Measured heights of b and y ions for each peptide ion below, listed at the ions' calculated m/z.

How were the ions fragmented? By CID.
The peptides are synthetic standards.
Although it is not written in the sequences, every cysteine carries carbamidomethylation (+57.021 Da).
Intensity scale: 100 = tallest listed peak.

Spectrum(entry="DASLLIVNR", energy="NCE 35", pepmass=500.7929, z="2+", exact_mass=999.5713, mz_values=[614.3984,388.2303,613.3555,387.1874,289.1619,712.4240,814.5145,727.4825,407.7609,274.1034,187.0713,175.1190,826.4669,364.2449,443.2794,885.5516], intensity_values=[100,96,65,38,34,24,22,19,15,12,8,7,4,1,1,1], annotation=["y5+","y3+","b6+","b4+","y2+","b7+","y7+","y6+","y7++","b3+","b2+","y1+","b8+","y6++","y8++","y8+"])

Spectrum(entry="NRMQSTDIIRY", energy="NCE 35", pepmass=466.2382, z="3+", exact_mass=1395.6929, mz_values=[451.2664,608.3168,679.3774,182.0812,417.1822,564.3504,473.7242,530.2504,530.2662,390.7162,359.6687,338.1823,340.1923,833.3571,282.6788,617.2824,718.3301,641.8323,434.2322,136.0793,309.1448,265.6288,780.4250,402.1918,271.1513,867.4570,498.2614,226.1368,946.4411], intensity_values=[100,55,51,51,46,38,38,26,26,19,16,15,12,12,11,8,8,7,7,6,6,5,5,5,5,5,2,2,2], annotation=["y3+","b10++","y5+","y1+","b7++","y4+","b8++","b4+","b9++","y6++","b6++","y2+","y5++","b7+","y4++","b5+","b6+","y10++","y7++","b2++","b5++","b4++","y6+","b3+","b2+","y7+","y8++","y3++","b8+"])

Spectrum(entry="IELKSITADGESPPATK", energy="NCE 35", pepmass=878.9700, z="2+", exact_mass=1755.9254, mz_values=[757.9067,1273.6271,1073.5110,786.3992,972.4633,513.3031,1244.6368,971.5408,901.4261,600.3351,1186.5950,701.3646,1157.6049,856.5139,684.4291,785.4767,571.3450,356.2180,729.3777,416.2504,1401.7220,1509.7795,822.4280,805.9172,484.3130,1610.8271,1341.6897,1514.8060,755.3934,1028.5623,319.1976,579.3060,486.2740,1438.7424,451.2167,671.3484,719.8748,248.1605,637.3171,537.2591,393.7032], intensity_values=[100,93,80,67,48,43,36,35,32,29,29,27,22,21,21,14,11,8,8,7,6,6,5,5,5,3,2,2,2,2,1,1,1,1,1,1,1,1,1,1,1], annotation=["y15++","y13+","y11+","y8+","y10+","y5+","b12+","b9+","y9+","y6+","y12+","y14++","b11+","b8+","b6+","b7+","b5+","b3+","y7+","y4+","y14+","b15+","y16++","b16++","b4+","b16+","b13+","y15+","b15++","b10+","y3+","b11++","b9++","b14+","y9++","b13++","b14++","y2+","y13++","y11++","y8++"])

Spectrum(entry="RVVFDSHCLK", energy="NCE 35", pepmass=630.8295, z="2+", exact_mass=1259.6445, mz_values=[644.3185,617.3406,501.2347,759.3454,557.7767,841.4315,420.2275,421.2194,1001.4622,1114.5463,502.3136,704.3726,503.2448,260.1969,552.7789,355.2452,322.6629,1104.5507,906.4138,1005.4822,256.1768,309.1739,380.1763], intensity_values=[100,83,75,60,38,24,17,15,14,13,8,7,6,5,4,4,3,3,2,2,2,1,1], annotation=["y5+","b5+","b8++","y6+","b9++","b7+","y3+","b7++","b8+","b9+","b4+","b6+","y8++","y2+","y9++","b3+","y5++","y9+","y7+","y8+","b2+","b5++","y6++"])

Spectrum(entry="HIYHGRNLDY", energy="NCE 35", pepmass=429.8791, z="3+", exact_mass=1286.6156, mz_values=[553.7781,182.0812,496.2647,251.1503,276.1399,414.2136,737.3577,575.7856,519.2436,297.1081,439.7226,382.7012,437.7119,304.6506,410.1922,551.2725,874.4166,524.2351,680.3362,608.2939,878.4380,764.3951,126.0788], intensity_values=[100,25,15,15,14,13,10,10,8,7,5,3,2,2,2,2,1,1,1,1,1,1,1], annotation=["b9++","y1+","b8++","b2+","b4++","b3+","y6+","y9++","y8++","y2+","b7++","b6++","y7++","b5++","y3+","b4+","y7+","y4+","y5+","b5+","b7+","b6+","b2++"])

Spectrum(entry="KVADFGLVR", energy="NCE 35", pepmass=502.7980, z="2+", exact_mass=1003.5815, mz_values=[777.4254,876.4938,591.3613,414.2347,706.3882,444.2929,228.1707,830.4771,175.1190,561.3031,299.2078,731.4086,274.1874,387.2714,281.1552,438.7505,618.3246,389.2163,296.1843,366.2080,353.6978], intensity_values=[100,67,63,26,19,15,6,5,4,3,3,2,2,2,2,1,1,1,1,1,1], annotation=["y7+","y8+","y5+","b4+","y6+","y4+","b2+","b8+","y1+","b5+","b3+","b7+","y2+","y3+","b5++","y8++","b6+","y7++","y5++","b7++","y6++"])

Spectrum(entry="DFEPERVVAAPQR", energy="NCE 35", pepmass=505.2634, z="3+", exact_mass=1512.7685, mz_values=[561.8226,542.3045,486.7429,626.3439,392.1452,557.7800,400.2303,263.1026,522.2615,437.2087,471.2674,873.4101,618.2406,641.3729,236.1373,200.6188,513.2961,448.7749,321.1901,175.1190,271.6559,489.1980,774.3417,972.4785,303.1775,387.6745,896.5425,699.8781,370.7243,740.4413,606.3064,1114.5527,670.3357,1043.5156,152.0924,1025.5851], intensity_values=[100,61,55,53,34,31,29,27,23,17,15,8,5,5,5,5,5,4,4,3,2,2,2,2,2,2,2,1,1,1,1,1,1,1,1,1], annotation=["y10++","y5+","b8++","y11++","b3+","b10++","y3+","b2+","b9++","b7++","y4+","b7+","b5+","y6+","y4++","y3++","y9++","y8++","y6++","y1+","y5++","b4+","b6+","b8+","y2+","b6++","y8+","y12++","y7++","y7+","b11++","b10+","b12++","b9+","y2++","y9+"])

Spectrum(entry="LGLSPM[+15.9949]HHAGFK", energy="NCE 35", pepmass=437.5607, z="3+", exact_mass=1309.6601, mz_values=[570.7845,599.2953,514.2426,470.7265,171.1128,371.2289,422.2001,422.2398,284.1969,582.7845,559.2987,280.1530,351.2027,147.1128,696.3576,348.6824,480.7396,940.4458,615.3171,445.2211,211.6235,468.2816,376.6916,294.1812,509.2504,752.3760,843.3930,1017.4935,889.4349,1027.4778], intensity_values=[100,99,57,39,11,6,5,5,5,4,2,2,1,1,1,1,1,1,1,1,1,1,1,1,1,1,1,1,1,1], annotation=["y10++","y11++","y9++","y8++","b2+","b4+","y7++","y4+","b3+","b11++","y5+","y5++","y3+","y1+","y6+","y6++","b9++","y8+","b6+","b8++","y4++","b5+","b7++","y2+","b10++","b7+","y7+","b10+","b8+","y9+"])

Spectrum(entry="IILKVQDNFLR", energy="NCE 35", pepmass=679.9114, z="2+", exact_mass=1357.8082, mz_values=[549.3143,891.4683,567.4229,792.3999,566.8273,810.5084,510.2853,1019.5632,1132.6473,664.3413,623.3693,227.1754,468.3544,340.2595,1184.7037,695.4814,435.2714,288.2030,1071.6198,924.5513,536.3135,446.2378,348.2444,1245.7313,396.7036,462.7793,284.2151], intensity_values=[100,98,83,64,61,59,30,25,19,19,15,11,8,7,5,5,4,3,2,1,1,1,1,1,1,1,1], annotation=["y4+","y7+","b5+","y6+","y9++","b7+","y8++","y8+","y9+","y5+","y10++","b2+","b4+","b3+","b10+","b6+","y3+","y2+","b9+","b8+","b9++","y7++","b6++","y10+","y6++","b8++","b5++"])